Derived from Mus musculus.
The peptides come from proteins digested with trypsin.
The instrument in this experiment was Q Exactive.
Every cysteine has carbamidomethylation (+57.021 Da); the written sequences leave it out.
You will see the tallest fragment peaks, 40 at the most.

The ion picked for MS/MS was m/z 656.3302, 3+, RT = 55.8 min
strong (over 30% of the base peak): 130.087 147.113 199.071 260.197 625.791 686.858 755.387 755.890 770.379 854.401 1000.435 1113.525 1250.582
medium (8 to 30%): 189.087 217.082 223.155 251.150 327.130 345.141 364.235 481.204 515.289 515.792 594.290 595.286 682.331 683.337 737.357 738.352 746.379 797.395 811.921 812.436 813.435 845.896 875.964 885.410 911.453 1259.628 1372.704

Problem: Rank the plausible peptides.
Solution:
  DTQLHLDDALRGQEDLK [99%]

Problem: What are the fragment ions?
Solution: 260.20: y2; 854.40: b15++; 755.89: y13++ iso1; 755.39: y13++; 147.11: y1; 199.07: b2-H2O; 130.09: y1-NH3; 686.86: y12++; 327.13: b3-H2O; 251.15: int(LH); 515.79: y9++ iso1; 515.29: y9++; 345.14: b3; 189.09: a2; 1259.63: y11; 845.90: b15-NH3++; 1372.70: y12; 875.96: y15++; 481.20: int(HLDD); 217.08: b2; 364.24: int(LHL); 595.29: b5; 223.16: int(LH-CO); 746.38: y13-H2O++

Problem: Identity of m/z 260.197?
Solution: Assignment for m/z 260.197: y2, i.e. the last 2 residues (LK), charge 1+.

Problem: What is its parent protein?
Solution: Myosin-2 (Myh2, G3UW82), residues 1659 to 1675 (not unique: other genes encoding it, 3).